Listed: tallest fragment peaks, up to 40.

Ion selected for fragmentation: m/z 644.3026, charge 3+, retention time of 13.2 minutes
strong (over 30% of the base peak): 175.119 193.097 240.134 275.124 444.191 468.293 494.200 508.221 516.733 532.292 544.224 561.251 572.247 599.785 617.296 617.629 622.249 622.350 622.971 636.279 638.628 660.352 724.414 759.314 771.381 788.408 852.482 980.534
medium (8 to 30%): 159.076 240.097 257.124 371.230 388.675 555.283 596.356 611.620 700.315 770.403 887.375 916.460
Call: (ac)-ADHQQHQQQQQPIM(ox)R
Conf.: secure, 99%
Competing matches: none found
Modifications: acetylation on the N-terminus and oxidation on M14
Intensity explained: 55%
Order taken from the database: A1-Q4, Q5-H6, P12-M14
Peak annotations: 468.293: y4-CH4SO, 532.292: y4, 508.221: b8²⁺, 622.971: p-CH4SO³⁺, 759.314: b6, 638.628: p-NH3³⁺, 444.191: b7²⁺, 724.414: y6-CH4SO, 636.279: b10²⁺, 175.119: y1, 572.247: b9²⁺, 788.408: y6, 494.200: b4, 660.352: y5, 771.381: y6-NH3, 887.375: b7, 257.124: int. QQ, 700.315: b11²⁺, 916.460: y7

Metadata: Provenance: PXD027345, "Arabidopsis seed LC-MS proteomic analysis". The material is from Arabidopsis thaliana. Recorded for this sample: strain: Columbia-0; material: germinating seeds; genotype: wild type; extract: total protein, chloroform/methanol precipitation, tryptic digest. Peptides were generated by digestion with trypsin. Mass spectrometer: Q Exactive HF. Fragmentation method: HCD.